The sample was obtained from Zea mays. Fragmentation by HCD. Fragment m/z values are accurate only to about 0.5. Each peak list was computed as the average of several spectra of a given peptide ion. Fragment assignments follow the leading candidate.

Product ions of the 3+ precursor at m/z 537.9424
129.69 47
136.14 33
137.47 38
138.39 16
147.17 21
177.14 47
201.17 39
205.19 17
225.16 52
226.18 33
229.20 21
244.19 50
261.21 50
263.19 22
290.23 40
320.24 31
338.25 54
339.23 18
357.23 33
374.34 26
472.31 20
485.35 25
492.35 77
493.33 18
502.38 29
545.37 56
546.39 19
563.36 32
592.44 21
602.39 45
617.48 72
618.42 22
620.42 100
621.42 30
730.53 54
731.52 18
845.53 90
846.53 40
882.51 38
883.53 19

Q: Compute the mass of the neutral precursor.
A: (m/z − 1.00728) × 3 = 1610.805 Da.

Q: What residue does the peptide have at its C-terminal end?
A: Lysine [K].

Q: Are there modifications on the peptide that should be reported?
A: The answer is no.

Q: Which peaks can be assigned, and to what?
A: 147.17 = y1 | 261.21 = y2 | 374.34 = y3 | 502.38 = y4 | 617.48 = y5 | 730.53 = y6 | 845.53 = y7 | 225.16 = b2 | 338.25 = b3 | 492.35 = b5 | 563.36 = b6 | 620.42 = b7 | 882.51 = b9 | 485.35 = y4-NH3 | 320.24 = b3-H2O | 545.37 = b6-H2O | 592.44 = a7 | 493.33 = b5 isotope | 546.39 = b6-H2O isotope | 618.42 = y5 isotope | 621.42 = b7 isotope | 731.52 = y6 isotope | 846.53 = y7 isotope | 883.53 = b9 isotope

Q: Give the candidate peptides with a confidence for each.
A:
* HSLPGAGFDLDQLNK [confident, 99%]